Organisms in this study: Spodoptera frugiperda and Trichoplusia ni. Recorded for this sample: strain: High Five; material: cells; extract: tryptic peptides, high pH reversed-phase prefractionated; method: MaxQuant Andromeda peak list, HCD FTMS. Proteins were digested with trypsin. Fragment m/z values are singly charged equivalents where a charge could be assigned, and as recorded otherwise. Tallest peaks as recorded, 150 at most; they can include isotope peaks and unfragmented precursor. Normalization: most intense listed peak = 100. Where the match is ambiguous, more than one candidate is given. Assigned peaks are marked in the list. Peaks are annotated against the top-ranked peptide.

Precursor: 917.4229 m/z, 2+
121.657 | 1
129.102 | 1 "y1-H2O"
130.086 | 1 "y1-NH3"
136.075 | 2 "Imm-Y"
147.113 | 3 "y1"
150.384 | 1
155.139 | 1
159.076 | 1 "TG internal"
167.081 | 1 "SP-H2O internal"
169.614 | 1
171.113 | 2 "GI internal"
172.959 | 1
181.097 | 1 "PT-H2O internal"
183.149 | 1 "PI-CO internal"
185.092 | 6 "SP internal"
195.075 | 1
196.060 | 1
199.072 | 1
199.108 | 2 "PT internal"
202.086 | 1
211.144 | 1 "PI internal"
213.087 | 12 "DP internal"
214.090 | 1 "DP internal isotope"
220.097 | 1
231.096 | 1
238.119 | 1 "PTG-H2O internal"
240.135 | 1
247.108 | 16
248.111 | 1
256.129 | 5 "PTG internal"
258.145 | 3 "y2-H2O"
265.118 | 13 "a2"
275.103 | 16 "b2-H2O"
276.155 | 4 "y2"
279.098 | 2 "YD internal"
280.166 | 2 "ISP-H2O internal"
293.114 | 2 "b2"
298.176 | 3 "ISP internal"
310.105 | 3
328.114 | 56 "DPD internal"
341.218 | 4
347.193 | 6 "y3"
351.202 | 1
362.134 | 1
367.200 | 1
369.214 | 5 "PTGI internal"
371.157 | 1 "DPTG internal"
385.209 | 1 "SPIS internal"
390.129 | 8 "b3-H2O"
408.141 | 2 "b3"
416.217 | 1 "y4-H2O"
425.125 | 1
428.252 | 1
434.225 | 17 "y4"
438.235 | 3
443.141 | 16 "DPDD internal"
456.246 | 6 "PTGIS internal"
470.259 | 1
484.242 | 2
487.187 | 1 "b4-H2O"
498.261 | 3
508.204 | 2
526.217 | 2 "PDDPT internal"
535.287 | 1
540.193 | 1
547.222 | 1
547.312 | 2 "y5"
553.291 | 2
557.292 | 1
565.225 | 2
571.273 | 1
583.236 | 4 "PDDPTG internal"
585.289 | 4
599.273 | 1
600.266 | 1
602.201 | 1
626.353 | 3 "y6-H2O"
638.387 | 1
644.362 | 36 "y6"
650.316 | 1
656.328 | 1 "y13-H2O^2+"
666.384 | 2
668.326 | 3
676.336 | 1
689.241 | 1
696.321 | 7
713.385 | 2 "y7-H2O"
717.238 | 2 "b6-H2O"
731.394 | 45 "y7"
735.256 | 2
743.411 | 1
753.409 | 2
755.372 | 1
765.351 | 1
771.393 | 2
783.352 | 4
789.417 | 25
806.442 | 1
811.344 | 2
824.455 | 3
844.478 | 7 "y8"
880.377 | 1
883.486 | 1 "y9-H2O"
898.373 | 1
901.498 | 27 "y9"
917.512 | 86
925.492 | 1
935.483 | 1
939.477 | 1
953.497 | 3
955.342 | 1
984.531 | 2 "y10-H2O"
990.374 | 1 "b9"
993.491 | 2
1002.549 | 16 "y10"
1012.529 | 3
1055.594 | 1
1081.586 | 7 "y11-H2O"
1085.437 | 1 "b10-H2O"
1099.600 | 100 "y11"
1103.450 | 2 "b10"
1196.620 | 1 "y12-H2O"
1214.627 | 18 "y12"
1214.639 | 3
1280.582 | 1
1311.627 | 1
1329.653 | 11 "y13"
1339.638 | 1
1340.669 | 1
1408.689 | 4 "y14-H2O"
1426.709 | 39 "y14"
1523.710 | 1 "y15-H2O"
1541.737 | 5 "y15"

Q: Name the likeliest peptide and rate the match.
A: EYDPDDPTGISPISAEK - firm, 99%

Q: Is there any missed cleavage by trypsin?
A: No, none.